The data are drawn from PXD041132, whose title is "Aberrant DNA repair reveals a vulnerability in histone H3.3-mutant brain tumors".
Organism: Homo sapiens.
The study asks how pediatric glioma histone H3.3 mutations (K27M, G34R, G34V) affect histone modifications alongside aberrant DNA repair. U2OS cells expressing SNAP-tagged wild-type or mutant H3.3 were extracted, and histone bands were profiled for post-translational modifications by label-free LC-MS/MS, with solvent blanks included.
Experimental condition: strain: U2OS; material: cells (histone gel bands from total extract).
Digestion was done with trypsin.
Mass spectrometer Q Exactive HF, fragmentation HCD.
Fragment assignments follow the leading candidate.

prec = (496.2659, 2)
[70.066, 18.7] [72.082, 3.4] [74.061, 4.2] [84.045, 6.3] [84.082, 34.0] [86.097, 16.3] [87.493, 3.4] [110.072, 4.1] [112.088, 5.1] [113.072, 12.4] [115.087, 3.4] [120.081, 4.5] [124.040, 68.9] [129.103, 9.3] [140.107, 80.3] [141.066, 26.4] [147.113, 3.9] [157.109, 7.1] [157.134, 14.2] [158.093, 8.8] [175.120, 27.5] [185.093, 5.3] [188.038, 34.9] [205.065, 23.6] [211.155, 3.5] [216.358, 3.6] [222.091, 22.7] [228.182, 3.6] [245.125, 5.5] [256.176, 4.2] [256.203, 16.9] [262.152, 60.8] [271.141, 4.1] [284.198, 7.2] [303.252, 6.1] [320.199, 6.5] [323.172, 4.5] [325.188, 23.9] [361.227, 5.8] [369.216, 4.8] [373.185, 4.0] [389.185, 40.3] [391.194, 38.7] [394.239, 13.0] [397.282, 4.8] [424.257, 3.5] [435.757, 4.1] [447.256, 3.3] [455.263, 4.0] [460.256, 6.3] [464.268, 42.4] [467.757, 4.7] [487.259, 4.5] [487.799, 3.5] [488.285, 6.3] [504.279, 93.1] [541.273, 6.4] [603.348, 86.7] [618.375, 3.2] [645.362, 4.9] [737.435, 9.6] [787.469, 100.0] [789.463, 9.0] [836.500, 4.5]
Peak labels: 72.082 -> imm(V), 84.045 -> imm(E-H2O), 86.097 -> imm(L/I), 112.088 -> imm(R-NH3), 141.066 -> b2-CH4SO, 157.109 -> y1-H2O, 158.093 -> y1-NH3, 175.120 -> y1, 205.065 -> b2, 245.125 -> y2-NH3, 256.203 -> internal K[+56.0262]V-CO, 262.152 -> y2, 284.198 -> internal K[+56.0262]V, 325.188 -> b3-CH4SO, 373.185 -> y3-H2O, 389.185 -> b3, 391.194 -> y3, 394.239 -> y6^2+, 397.282 -> internal K[+56.0262]VI, 424.257 -> b4-CH4SO, 435.757 -> y7-CH4SO^2+, 464.268 -> prec-CH4SO^2+, 467.757 -> y7^2+, 487.259 -> prec-H2O^2+, 504.279 -> y4, 603.348 -> y5, 787.469 -> y6
Interpretation: GM[+15.9949]K[+56.0262]VIESR
Est. probability: 90%
Close rivals: nothing close
Elemental formula: C41H74N12O14S | Theoretical neutral mass: 990.5168 Da | Bonds covered: 7 of 7 | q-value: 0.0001 | Source protein: Tropomyosin alpha-1 chain (TPM1, P09493) | Residues the ladder does not order: none